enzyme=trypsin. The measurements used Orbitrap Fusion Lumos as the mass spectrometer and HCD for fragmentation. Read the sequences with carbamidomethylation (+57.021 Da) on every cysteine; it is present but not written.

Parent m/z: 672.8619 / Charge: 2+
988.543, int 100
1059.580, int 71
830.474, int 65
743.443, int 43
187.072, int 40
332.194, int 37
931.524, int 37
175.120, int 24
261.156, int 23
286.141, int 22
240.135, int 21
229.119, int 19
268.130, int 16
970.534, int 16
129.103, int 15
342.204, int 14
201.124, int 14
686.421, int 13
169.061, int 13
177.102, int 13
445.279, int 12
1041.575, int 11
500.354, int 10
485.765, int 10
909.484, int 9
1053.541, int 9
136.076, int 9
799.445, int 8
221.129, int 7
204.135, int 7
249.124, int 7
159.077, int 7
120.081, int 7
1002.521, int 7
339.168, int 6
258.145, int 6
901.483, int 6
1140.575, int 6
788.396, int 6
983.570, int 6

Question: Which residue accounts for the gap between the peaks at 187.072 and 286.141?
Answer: A gap of 99.069 fits valine (V), residue mass 99.068.

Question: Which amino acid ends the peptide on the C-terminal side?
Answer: Residue: arginine (R).

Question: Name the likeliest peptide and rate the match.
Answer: EGVAGTSGGEVLLR
ID confidence: firm, 99%

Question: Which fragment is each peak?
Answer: 159.077 a2+; 169.061 b2-H2O+; 175.120 y1+; 187.072 b2+; 201.124 internal EV-CO; 229.119 internal EV; 258.145 a3+; 268.130 b3-H2O+; 286.141 b3+; 339.168 b4-H2O+; 342.204 internal EVL; 485.765 y10-H2O++; 500.354 y4+; 686.421 y6+; 743.443 y7+; 830.474 y8+; 931.524 y9+; 970.534 y10-H2O+; 988.543 y10+; 1041.575 y11-H2O+; 1059.580 y11+

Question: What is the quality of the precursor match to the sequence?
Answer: The calculated m/z comes out at 672.8595, for an error of +3.5 ppm.

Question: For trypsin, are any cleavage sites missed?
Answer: It has none.